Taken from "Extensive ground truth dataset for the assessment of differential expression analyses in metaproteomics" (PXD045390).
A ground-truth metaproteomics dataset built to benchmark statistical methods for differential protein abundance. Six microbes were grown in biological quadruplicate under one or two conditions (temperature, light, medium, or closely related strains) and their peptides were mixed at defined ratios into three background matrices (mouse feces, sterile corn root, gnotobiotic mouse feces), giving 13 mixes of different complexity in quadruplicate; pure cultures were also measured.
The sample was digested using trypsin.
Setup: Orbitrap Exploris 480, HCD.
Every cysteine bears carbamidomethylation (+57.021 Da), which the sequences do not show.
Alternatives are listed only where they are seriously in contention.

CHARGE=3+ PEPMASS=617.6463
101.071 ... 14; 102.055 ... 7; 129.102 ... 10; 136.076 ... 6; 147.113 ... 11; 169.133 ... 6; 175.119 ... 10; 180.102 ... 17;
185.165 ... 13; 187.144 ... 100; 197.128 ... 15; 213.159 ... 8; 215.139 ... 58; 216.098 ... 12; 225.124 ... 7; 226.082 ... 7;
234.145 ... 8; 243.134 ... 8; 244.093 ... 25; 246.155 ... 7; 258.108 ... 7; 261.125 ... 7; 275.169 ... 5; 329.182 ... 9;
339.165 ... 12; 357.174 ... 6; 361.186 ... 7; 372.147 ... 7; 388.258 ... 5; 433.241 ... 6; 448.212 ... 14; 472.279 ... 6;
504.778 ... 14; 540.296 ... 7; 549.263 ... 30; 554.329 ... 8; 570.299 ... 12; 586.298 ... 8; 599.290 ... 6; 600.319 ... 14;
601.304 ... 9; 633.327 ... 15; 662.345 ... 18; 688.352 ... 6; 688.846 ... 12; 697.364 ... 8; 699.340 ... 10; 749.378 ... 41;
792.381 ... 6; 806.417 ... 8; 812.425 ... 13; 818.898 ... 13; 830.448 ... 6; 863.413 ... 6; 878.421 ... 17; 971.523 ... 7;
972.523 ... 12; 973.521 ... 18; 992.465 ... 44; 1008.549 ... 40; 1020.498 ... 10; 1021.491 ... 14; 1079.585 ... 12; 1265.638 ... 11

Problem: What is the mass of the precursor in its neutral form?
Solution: First m/z − 1.00728, then × 3: 1849.917 Da.

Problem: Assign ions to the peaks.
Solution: 147.113 (y1), 433.241 (y4), 570.299 (y5), 699.340 (y6), 812.425 (y7), 1008.549 (y9), 504.778 (y9²⁺), 1079.585 (y10), 540.296 (y10²⁺), 1265.638 (y12), 633.327 (y12²⁺), 697.364 (y13²⁺), 818.898 (y15²⁺), 215.139 (b2), 329.182 (b3), 129.102 (y1-H2O), 180.102 (y3-NH3²⁺), 688.352 (y13-H2O²⁺), 688.846 (y13-NH3²⁺), 197.128 (b2-H2O), 1021.491 (b10-H2O), 187.144 (a2), 185.165 (VL-CO internal), 213.159 (VL internal), 216.098 (NE-CO internal), 226.082 (NE-H2O internal), 244.093 (NE internal), 258.108 (EQ internal), 101.071 (immonium Q), 102.055 (immonium E)

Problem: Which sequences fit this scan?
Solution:
  TINEQGEAPVLEHGQTK, probability 99%
Further peaks fit a co-eluting peptide: EINESLTSGER (2+, m/z 617.80): 175.119 (y1), 243.134 (b2), 357.174 (b3), 361.186 (y3), 448.212 (y4), 549.263 (y5), 662.345 (y6), 749.378 (y7), 878.421 (y8), 992.465 (y9)